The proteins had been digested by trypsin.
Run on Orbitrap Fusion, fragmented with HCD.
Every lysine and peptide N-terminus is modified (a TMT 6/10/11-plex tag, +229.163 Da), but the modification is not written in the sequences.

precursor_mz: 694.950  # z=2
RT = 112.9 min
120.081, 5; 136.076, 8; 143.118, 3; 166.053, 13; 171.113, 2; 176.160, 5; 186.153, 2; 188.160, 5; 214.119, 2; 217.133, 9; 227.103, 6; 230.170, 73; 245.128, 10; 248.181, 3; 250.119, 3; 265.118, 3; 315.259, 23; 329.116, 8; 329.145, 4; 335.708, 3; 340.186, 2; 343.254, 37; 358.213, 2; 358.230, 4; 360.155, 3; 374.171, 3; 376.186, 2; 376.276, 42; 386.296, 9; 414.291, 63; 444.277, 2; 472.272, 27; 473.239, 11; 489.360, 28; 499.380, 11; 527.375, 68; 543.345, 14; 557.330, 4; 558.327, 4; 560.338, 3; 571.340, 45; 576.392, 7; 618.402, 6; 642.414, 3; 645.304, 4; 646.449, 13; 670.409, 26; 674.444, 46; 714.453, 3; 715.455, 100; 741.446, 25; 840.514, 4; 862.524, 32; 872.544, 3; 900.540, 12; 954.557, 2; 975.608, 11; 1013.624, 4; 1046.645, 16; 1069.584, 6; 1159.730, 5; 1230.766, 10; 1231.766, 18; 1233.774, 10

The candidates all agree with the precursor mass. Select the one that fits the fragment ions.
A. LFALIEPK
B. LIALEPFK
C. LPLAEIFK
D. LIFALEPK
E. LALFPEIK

E

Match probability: 99%
Marked peaks: immonium F (120.081) | int(FP-CO) (217.133) | int(PE) (227.103) | tag ion (230.170) | int(FP) (245.128) | a1 (315.259) | int(PEI) (340.186) | b1 (343.254) | int(LFP) (358.213) | y4++ (358.230) | int(FPE) (374.171) | y1 (376.276) | a2 (386.296) | b2 (414.291) | y2 (489.360) | a3 (499.380) | b3 (527.375) | y3 (618.402) | a4 (646.449) | b4 (674.444) | y4 (715.455) | y5 (862.524) | a6 (872.544) | b6 (900.540) | y6 (975.608) | b7 (1013.624) | y7 (1046.645)